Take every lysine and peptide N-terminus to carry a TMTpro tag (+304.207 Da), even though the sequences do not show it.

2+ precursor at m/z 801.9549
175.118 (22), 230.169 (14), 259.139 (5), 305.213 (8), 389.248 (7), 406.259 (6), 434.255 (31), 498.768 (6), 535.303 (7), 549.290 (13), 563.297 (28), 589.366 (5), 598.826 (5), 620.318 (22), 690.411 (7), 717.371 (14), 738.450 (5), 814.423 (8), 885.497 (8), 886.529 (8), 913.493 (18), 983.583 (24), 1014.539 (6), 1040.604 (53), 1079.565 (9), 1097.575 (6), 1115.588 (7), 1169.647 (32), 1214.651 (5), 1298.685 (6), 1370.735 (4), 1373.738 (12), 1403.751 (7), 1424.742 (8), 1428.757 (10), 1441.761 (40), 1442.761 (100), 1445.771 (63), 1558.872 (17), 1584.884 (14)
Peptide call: EEGPPVTTVLTR
Estimated confidence: 99%
Modifications: only the fixed ones | Elemental formula: C64[13C]7H120N16[15N]2O23 | Calculated monoisotopic mass: 1601.8949 Da | Precursor error: +0.2 ppm | Share of listed intensity explained: 50% | Cleavages seen: 10 of 11 | Source protein: Pyruvate dehydrogenase E1 component subunit alpha, somatic form, mitochondrial (Pdha1, P35486) | Protein positions: 47-58 | Measured neutral mass: 1601.895 Da | Order not shown by the fragments: L10-T11
Ion assignments:
175.118 22 y1+
230.169 14 unassigned
259.139 5 y2-NH3+
305.213 8 tag ion
389.248 7 y3+
406.259 6 a1+
434.255 31 b1+
498.768 6 unassigned
535.303 7 a2+
549.290 13 unassigned
563.297 28 b2+
589.366 5 y5+
598.826 5 unassigned
620.318 22 b3+
690.411 7 y6+
717.371 14 b4+
738.450 5 unassigned
814.423 8 b5+
885.497 8 a6+
886.529 8 y8+
913.493 18 b6+
983.583 24 y9+
1014.539 6 b7+
1040.604 53 y10+
1079.565 9 unassigned
1097.575 6 b8-H2O+
1115.588 7 b8+
1169.647 32 y11+
1214.651 5 b9+
1298.685 6 unassigned
1370.735 4 unassigned
1373.738 12 unassigned
1403.751 7 unassigned
1424.742 8 unassigned
1428.757 10 unassigned
1441.761 40 unassigned
1442.761 100 unassigned
1445.771 63 unassigned
1558.872 17 unassigned
1584.884 14 unassigned

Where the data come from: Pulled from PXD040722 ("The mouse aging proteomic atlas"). Organism of origin: Mus musculus. Recorded for this sample: strain: C57BL/6J; genotype: wild type; mixed in run: ages 6, 15, 24 and 30 months. The proteins were cleaved with trypsin. The mass spectrometer used for acquisition was Orbitrap Fusion Lumos.